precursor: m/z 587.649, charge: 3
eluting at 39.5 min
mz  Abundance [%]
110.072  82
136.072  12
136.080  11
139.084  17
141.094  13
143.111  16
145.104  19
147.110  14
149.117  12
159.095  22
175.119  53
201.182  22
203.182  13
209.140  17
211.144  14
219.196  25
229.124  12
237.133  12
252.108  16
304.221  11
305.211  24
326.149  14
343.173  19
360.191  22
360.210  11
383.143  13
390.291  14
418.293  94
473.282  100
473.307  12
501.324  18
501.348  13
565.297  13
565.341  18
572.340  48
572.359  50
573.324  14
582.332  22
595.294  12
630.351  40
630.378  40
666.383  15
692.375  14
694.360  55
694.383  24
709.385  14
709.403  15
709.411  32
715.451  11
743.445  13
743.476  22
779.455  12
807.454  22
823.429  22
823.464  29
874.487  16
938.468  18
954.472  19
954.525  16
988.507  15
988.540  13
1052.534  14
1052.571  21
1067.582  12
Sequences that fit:
#1 [iTRAQ8plex]-LM[Oxidation]EIMNHVLGQR (99%)
Monoisotopic mass: 1759.9380 Da
Matched intensity: 49%
Bond coverage: 9 of 11
Organism: Felis catus
Measured neutral mass: 1759.925 Da
Assignments:
473.282: y(4)
418.293: b(1)
110.072: imm H
175.119: y(1)
572.359: y(5)
630.378: b(3)-CH4SO
709.411: y(6)
823.464: y(7)
305.211: tag ion
694.383: b(3)
807.454: b(4)
343.173: y(3)-NH3
565.341: b(2)
209.140: internal HV-CO
252.108: internal NH
666.383: a(3)
692.375: y(6)-NH3
1052.534: b(6)
988.540: b(6)-CH4SO
595.294: b(7)^2+
1067.582: y(9)
237.133: internal HV

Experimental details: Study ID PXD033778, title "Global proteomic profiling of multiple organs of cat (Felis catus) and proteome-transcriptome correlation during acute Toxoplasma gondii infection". Sample organism: Felis catus. Recorded for this sample: time: 7 days post-infection. Digestion: trypsin. The instrument used was TripleTOF 5600.